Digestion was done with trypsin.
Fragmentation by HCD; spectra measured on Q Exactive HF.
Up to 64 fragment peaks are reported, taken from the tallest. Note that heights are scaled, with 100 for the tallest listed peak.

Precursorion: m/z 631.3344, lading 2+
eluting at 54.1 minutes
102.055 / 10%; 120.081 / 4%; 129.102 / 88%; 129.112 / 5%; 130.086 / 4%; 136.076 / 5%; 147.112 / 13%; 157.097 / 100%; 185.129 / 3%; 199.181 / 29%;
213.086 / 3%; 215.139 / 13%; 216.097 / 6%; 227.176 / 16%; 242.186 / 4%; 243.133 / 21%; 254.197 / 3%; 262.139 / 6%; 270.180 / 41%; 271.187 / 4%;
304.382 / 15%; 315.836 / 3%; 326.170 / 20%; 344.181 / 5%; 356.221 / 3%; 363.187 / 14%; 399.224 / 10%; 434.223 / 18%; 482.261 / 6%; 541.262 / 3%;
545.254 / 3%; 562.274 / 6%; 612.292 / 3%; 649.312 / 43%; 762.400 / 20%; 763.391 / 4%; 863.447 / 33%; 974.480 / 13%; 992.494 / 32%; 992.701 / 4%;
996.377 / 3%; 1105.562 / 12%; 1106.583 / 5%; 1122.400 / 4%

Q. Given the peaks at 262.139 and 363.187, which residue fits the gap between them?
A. Gap of 101.048 observed, consistent with residue mass 101.048 for threonine (T).

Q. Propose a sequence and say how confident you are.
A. (+43.01)-LLETLSQATDK
Confidence: good

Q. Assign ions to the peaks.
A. 147.112 y1 +K | 262.139 y2 +D | 363.187 y3 +T | 434.223 y4 +A | 649.312 y6 +SQ | 762.400 y7 +L | 863.447 y8 +T | 992.494 y9 +E | 1105.562 y10 +L | 157.097 b1 +(+43.01)-L | 270.180 b2 +L | 399.224 b3 +E | 130.086 y1-NH3 | 545.254 y5-NH3 | 974.480 y9-H2O | 482.261 b4-H2O | 129.102 a1 | 242.186 a2 | 215.139 int. TL | 216.097 int. SQ | 243.133 int. LE | 326.170 int. LET-H2O | 344.181 int. LET | 102.055 imm E